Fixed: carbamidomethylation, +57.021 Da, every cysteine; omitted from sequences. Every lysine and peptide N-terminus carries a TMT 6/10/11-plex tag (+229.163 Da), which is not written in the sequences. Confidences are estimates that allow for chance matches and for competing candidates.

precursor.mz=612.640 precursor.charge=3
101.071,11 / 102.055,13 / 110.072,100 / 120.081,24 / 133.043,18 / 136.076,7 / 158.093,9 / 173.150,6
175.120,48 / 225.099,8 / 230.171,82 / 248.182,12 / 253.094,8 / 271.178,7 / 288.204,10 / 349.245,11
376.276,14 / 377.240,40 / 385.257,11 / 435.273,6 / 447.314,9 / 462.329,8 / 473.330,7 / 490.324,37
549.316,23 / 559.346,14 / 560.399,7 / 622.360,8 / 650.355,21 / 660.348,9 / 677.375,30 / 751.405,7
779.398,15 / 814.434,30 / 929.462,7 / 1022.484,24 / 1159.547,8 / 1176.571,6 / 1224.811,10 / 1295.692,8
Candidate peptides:
1. FICEQDHQNFLR, 99%
Modifications: only the fixed ones; Chemical formula: C78[13C]4H123N22[15N]O23S; Calculated monoisotopic mass: 1834.8987 Da; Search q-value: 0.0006; Protein: Heat shock protein 105 kDa (HSPH1, Q92598); Neutral mass: 1834.898 Da
What each peak is:
ion	m/z
Q immonium	101.071
E immonium	102.055
H immonium	110.072
F immonium	120.081
C(cam) immonium	133.043
y1-NH3	158.093
y1	175.120
internal DH-CO	225.099
tag ion	230.171
internal DH	253.094
y2-NH3	271.178
y2	288.204
a1	349.245
b1	377.240
y3	435.273
a2	462.329
b2	490.324
y4	549.316
a3	622.360
b3	650.355
y5-NH3	660.348
y5	677.375
a4	751.405
b4	779.398
y6	814.434
y7	929.462
b6	1022.484
b7	1159.547

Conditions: This one is from Homo sapiens. Sample conditions: strain: iPSC line with NKX2-1 GFP and SFTPC tdTomato reporters; material: iPSC-derived alveolar epithelial type 2 cells; genotype: doxycycline-inducible KRAS G12D in AAVS1; extract: whole proteome; tmt mix: doxycycline vs vehicle. The proteins were cleaved with trypsin. Measurements were performed with Q Exactive HF-X as the instrument. The peak lists were processed by MaxQuant, which moves fragments of known charge to their 1+ m/z.